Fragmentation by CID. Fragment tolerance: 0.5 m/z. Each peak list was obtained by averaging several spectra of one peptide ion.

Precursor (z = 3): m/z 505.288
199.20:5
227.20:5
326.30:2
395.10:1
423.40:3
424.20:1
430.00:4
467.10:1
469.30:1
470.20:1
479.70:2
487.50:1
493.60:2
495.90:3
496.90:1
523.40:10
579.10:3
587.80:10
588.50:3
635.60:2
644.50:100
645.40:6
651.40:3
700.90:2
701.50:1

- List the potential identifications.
  LILESIGHPHIER
P(correct): 0.99

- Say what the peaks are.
  m/z 479.70: y8++
m/z 523.40: y9++
m/z 587.80: y10++
m/z 644.50: y11++
m/z 430.00: y11+++
m/z 700.90: y12++
m/z 227.20: b2+
m/z 199.20: a2+

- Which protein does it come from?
  Serine/threonine-protein kinase csk1 (csk1, P36615), residues 58 to 70.

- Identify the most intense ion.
  m/z 644.50 is y11++: the last 11 residues (LESIGHPHIER), charge 2+.